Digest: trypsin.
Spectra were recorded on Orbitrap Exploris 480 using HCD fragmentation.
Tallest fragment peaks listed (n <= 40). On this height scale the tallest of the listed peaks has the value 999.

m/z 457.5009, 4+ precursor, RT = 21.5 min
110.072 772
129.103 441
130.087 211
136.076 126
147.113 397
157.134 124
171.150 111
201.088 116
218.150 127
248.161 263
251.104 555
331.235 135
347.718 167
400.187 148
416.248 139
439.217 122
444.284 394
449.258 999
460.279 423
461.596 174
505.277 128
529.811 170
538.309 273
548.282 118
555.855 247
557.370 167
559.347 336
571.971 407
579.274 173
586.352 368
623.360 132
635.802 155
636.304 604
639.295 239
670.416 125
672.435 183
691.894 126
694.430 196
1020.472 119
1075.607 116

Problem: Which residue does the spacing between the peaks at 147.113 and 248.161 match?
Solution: The peaks are 101.048 apart, matching threonine (T) with residue mass 101.048.

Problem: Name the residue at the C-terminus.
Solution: K, lysine.

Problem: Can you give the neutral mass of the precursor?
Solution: Neutral mass: 1825.974 Da; formula: (m/z − 1.00728) × 4.

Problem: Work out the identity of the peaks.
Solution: 110.072 -> imm H | 129.103 -> y1-H2O | 130.087 -> y1-NH3 | 147.113 -> y1 | 157.134 -> a2 | 201.088 -> int AE | 248.161 -> y2 | 347.718 -> y6^2 | 416.248 -> y7^2 | 439.217 -> int MHGI | 444.284 -> y4 | 461.596 -> y12^3 | 505.277 -> y13^3 | 538.309 -> y9^2 | 557.370 -> y5 | 571.971 -> y15^3 | 623.360 -> y11^2 | 639.295 -> b6 | 691.894 -> y12^2 | 694.430 -> y6 | 1075.607 -> y9

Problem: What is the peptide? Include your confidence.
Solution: IAEMHGIPFHHLPVTK (confident)
Probable second peptide in the scan: QDLVELAK, charge 2, m/z 458.26; its peaks: 218.150 -> y2 | 331.235 -> y3 | 460.279 -> y4 | 559.347 -> y5 | 672.435 -> y6